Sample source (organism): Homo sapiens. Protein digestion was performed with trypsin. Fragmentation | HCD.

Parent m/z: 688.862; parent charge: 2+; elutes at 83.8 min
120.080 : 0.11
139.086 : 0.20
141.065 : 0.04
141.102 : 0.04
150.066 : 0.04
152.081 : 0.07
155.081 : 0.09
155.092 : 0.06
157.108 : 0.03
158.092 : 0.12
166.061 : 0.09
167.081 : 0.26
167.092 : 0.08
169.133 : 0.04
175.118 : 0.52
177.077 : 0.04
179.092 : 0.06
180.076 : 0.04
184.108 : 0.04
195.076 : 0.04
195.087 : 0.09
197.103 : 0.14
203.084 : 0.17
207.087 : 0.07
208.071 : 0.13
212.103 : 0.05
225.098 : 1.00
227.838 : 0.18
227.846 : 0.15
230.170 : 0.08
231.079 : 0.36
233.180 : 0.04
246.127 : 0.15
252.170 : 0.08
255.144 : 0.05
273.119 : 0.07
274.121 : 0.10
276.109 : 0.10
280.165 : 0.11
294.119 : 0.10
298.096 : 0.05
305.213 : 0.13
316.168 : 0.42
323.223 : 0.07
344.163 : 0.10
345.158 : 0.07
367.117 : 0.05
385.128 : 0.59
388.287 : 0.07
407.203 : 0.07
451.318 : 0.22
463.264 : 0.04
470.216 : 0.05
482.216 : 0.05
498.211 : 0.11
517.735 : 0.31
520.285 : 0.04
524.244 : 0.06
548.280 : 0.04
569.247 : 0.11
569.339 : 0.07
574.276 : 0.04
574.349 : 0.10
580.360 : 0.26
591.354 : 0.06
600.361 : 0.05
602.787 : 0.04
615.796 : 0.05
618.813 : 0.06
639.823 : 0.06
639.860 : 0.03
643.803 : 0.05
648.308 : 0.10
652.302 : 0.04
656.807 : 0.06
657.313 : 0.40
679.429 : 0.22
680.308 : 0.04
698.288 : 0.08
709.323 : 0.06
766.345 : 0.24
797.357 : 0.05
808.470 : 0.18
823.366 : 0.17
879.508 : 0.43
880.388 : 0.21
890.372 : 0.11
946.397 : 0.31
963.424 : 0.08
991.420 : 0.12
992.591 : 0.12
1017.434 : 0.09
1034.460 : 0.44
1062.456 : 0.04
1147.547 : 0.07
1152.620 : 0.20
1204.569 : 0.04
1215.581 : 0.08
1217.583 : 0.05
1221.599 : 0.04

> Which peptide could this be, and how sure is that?
  SHC[+57.0215]IAEVEK[+304.2071] (confident)

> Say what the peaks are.
225.098 b2; 385.128 b3; 879.508 y5; 580.360 y2; 451.318 y1; 679.429 y3; 1152.620 y7; 808.470 y4; 197.103 a2; 305.213 tag ion; 992.591 y6; 498.211 b4; 569.247 b5; 698.288 b6; 207.087 b2-H2O; 345.158 int(C[+57.0215]IA); 470.216 a4; 367.117 b3-H2O; 797.357 b7; 482.216 int(HC[+57.0215]IA)

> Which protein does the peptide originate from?
Albumin (ALB, P02769, Bos taurus), residues 310 to 318.

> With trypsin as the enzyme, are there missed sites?
No, none.

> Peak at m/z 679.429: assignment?
Identity of m/z 679.429: y3 - the last 3 residues (VEK), charge 1+.

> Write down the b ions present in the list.
b2, b3, b4, b5, b6 and b7.